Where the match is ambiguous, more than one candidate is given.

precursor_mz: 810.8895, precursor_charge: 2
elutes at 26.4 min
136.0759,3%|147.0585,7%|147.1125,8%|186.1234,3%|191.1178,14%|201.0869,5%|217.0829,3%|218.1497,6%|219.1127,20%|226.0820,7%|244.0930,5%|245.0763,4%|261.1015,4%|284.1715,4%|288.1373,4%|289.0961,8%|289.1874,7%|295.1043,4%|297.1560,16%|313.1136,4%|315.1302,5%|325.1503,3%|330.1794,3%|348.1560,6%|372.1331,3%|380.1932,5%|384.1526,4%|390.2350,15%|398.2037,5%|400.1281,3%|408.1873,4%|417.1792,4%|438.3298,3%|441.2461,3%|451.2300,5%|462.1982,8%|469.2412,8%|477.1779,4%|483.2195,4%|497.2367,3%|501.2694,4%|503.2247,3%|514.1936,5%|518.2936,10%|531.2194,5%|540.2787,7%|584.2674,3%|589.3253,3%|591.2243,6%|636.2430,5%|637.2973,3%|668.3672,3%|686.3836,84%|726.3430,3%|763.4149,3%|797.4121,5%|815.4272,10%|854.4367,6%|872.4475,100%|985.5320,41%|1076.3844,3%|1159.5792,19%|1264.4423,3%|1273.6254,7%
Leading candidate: FAENC(pam)IGEPAQTAAK - 0.90
Modified residues: propionamide on C5; Calculated monoisotopic mass: 1619.7614 Da; Mass error: +1.9 ppm; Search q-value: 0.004; Protein: Phosphoglycerate kinase (pgk, A1E5U7); Location: 88-102; Observed mass: 1619.764 Da; Order taken from the database: F1-A2
Peak identities: y1 (147.1125), a2 (191.1178), internal AE (201.0869), y2 (218.1497), b2 (219.1127), internal EN-H2O (226.0820), internal EN (244.0930), internal NC(pam)-CO (261.1015), internal C(pam)I (288.1373), internal NC(pam) (289.0961), y3 (289.1874), internal PAQ (297.1560), internal AEN (315.1302), b3 (348.1560), y4 (390.2350), internal PAQT (398.2037), b4 (462.1982), internal PAQTA (469.2412), y5-NH3 (501.2694), y5 (518.2936), internal ENC(pam)I (531.2194), internal PAQTAA (540.2787), y6 (589.3253), b5 (636.2430), y7-H2O (668.3672), y7 (686.3836), y8-H2O (797.4121), y8 (815.4272), y9-H2O (854.4367), y9 (872.4475), y10 (985.5320), y11 (1159.5792), y12 (1273.6254)

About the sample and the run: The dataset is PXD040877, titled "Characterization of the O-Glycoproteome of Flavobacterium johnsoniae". Sample origin: Flavobacterium johnsoniae UW101. The study characterises the O-glycoproteome of the gliding Bacteroidota bacterium Flavobacterium johnsoniae, identifying glycosylation sites and the major glycan structure. Cells were fractionated into membrane (cell envelope), soluble and culture fluid fractions. Each fraction was separated by SDS-PAGE into 12 bands and analysed. Recorded for this sample: strain: UW101; extract: SDS-PAGE gel bands, trypsin digest. The protein sample was treated with trypsin for digestion. Data acquired on Orbitrap Fusion Lumos.